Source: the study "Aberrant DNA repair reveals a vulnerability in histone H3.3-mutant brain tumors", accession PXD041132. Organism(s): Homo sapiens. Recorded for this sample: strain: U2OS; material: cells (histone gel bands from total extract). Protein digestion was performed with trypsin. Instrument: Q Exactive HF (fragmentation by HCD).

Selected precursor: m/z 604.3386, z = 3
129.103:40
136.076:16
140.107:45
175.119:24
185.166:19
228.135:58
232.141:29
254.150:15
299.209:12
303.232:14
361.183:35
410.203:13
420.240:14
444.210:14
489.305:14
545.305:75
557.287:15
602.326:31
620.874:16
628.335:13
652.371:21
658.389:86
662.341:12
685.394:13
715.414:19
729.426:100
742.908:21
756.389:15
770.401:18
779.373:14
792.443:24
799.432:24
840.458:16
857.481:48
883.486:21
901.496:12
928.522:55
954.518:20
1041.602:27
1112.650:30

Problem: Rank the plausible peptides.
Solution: GGLVDEKALAQALK(+56.03)EGR
Estimated confidence: 0.90

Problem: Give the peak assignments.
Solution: 175.12 = y1, 228.14 = b3, 232.14 = y2, 361.18 = y3, 420.24 = y7-H2O++, 444.21 = internal-DEKA, 545.31 = y4, 620.87 = y11++, 658.39 = y5, 685.39 = y12++, 729.43 = y6, 742.91 = y13++, 770.40 = b8, 792.44 = y14++, 840.46 = y7-NH3, 857.48 = y7, 883.49 = b9, 928.52 = y8, 954.52 = b10, 1041.60 = y9, 1112.65 = y10

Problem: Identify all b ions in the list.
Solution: b3, b8, b9 and b10.

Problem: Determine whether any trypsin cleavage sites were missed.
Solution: Uncut after K7; total 1.

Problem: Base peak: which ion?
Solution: Assignment for m/z 729.426: y6, i.e. the last 6 residues (ALKEGR), charge 1+.